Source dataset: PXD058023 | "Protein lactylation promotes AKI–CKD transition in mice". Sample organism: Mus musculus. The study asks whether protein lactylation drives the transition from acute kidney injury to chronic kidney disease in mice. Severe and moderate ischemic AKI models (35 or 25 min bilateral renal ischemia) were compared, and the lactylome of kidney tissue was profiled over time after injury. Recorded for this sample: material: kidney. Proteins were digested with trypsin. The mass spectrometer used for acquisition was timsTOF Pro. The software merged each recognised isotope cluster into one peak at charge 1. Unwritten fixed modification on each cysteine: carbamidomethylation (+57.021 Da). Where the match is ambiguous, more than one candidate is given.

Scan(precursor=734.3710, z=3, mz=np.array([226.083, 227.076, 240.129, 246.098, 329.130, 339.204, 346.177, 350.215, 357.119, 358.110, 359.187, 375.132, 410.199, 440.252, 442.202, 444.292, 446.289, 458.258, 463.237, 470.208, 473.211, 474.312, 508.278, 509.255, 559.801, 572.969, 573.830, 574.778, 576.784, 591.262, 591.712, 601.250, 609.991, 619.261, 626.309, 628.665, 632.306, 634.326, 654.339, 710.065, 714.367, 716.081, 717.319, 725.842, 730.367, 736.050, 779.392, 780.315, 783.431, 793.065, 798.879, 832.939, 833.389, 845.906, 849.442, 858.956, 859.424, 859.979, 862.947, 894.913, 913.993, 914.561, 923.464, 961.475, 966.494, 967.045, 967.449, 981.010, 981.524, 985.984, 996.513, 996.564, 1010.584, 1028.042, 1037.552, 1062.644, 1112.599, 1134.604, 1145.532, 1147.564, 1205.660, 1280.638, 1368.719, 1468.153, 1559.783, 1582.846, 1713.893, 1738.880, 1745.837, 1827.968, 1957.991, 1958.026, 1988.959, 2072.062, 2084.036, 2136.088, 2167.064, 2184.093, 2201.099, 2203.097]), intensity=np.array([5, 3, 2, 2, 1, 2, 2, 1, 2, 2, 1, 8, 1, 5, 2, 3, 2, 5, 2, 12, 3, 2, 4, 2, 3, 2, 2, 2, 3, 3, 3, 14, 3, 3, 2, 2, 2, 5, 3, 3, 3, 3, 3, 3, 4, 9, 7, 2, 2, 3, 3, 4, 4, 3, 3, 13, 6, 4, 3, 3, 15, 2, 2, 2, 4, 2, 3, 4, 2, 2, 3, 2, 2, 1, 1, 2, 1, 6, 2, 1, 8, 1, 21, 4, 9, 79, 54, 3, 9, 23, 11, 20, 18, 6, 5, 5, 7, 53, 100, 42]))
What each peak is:
- 779.392: y7
- 1134.604: y10 +QVK
- 1205.660: y11 +A
- 1368.719: y12 +Y
- 1582.846: y13 +K[hydroxyisobutyryl]
- 1713.893: y14 +M
- 913.993: y15²⁺ +L
- 1958.026: y16 +M
- 2072.062: y17 +N
- 375.132: b3 +ENM
- 619.261: b5 +LM
- 833.389: b6 +K[hydroxyisobutyryl]
- 226.083: b2-H2O
- 357.119: b3-H2O
- 358.110: b3-NH3
- 470.208: b4-H2O
- 601.250: b5-H2O
- 591.262: a5
- 2201.099: precursor
- 440.252: VKPD internal
Peptide matches:
  ENMLMK[hydroxyisobutyryl]YAQVKPDGTYVK - 90%
Molecular formula: C98H157N23O30S2
Theoretical neutral mass: 2200.0908 Da
Explained intensity: 50%
Bonds covered: 9 of 17